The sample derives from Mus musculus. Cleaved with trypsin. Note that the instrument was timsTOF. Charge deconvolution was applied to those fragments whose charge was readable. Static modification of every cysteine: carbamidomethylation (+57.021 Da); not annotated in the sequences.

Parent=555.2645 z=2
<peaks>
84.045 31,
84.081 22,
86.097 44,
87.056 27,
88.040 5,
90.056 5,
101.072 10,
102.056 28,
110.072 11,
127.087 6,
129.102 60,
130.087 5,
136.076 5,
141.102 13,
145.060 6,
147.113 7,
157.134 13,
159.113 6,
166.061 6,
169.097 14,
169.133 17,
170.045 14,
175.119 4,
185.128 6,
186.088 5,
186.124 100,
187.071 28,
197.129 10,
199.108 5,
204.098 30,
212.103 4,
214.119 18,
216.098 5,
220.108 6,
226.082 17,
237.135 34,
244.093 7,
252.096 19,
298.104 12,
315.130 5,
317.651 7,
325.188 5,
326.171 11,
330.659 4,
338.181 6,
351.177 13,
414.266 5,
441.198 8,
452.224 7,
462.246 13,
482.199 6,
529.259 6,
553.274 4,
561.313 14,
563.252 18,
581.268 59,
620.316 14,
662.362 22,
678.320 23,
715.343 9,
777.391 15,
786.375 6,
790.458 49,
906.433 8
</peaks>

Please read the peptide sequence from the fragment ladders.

Since the precursor at m/z 555.2645 has charge 2+, its neutral mass is 1108.514 Da.

Starting from water plus a proton (19.018), the y series reads from the C-terminus:
y1 90.056: +71.038 = A
y2 204.098: +114.042 = N
y? 529.259: +325.161 = a gap that this step does not resolve
Delta (MH+ - last y): 580.26 = a gap that this step does not resolve

We read the b series from the N-terminus, starting from a proton (1.007):
b2 237.135: +236.128 = a gap consistent with H + V
b3 351.177: +114.042 = N
b4 452.224: +101.047 = T
b5 581.268: +129.044 = E
b6 678.320: +97.052 = P
b7 777.391: +99.071 = V
b8 906.433: +129.042 = E
Delta (MH+ - H2O - last b): 185.08 = a gap consistent with A + N, or G + Q

These singly charged ions give only part of the sequence: [236.128]NTEPVENA.

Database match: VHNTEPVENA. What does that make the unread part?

VH weighs 236.127, for the gap of 236.128.
Total: 1108.515 Da calculated, 1108.514 Da from the precursor.

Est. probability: 0.99
Labelled peaks:
- 90.056: y1
- 204.098: y2
- 529.259: y5
- 237.135: b2
- 351.177: b3
- 452.224: b4
- 581.268: b5
- 678.320: b6
- 777.391: b7
- 906.433: b8
- 186.088: y2-H2O
- 187.071: y2-NH3
- 315.130: y3-H2O
- 563.252: b5-H2O
- 330.659: b6-H2O++
- 553.274: a5
- 326.171: EPV internal
- 482.199: HNTE internal
- 84.045: immonium E-H2O
- 87.056: immonium N
- 102.056: immonium E
- 110.072: immonium H